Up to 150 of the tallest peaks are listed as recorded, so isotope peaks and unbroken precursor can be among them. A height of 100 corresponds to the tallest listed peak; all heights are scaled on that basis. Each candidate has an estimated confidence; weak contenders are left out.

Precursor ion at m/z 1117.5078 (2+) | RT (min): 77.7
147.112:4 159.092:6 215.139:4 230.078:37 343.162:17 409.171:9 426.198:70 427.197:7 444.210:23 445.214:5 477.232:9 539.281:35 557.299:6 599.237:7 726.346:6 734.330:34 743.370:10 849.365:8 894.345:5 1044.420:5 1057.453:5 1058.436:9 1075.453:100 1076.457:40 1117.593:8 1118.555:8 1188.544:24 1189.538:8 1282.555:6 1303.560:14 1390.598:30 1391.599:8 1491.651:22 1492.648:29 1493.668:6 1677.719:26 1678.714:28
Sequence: DNLTLWTSDLPEDGAEENSK
Chance of being right: 0.99
Other candidates: n/a
Modifications: none | Elemental formula: C94H144N24O39 | Protein match: 14-3-3 domain-containing protein (LOC101257398, A0A3Q7EAX2) | Residues: 204-223 | Residues the ladder does not order: D1-N2, P11-E12, G14-E16, E17-S19
Labelled peaks:
y1: 147.112
imm(W): 159.092
internal LT: 215.139
b2: 230.078
b3: 343.162
b4-H2O: 426.198
b4-H2O isotope: 427.197
b4: 444.210
b4 isotope: 445.214
y4: 477.232
b5-H2O: 539.281
b5: 557.299
b6-NH3: 726.346
y7: 734.330
b6: 743.370
y8: 849.365
y10-H2O: 1057.453
y10-NH3: 1058.436
y10: 1075.453
y10 isotope: 1076.457
y11: 1188.544
y11 isotope: 1189.538
y12: 1303.560
y13: 1390.598
y13 isotope: 1391.599
y14: 1491.651
y14 isotope: 1492.648
y15: 1677.719
y15 isotope: 1678.714

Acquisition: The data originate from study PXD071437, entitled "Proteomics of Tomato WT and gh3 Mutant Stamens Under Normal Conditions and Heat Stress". The sample was obtained from Solanum lycopersicum. Sample details: strain: Micro-Tom; material: stamens from 10 mm floral buds. Protease used: trypsin. Note that the instrument was Q Exactive.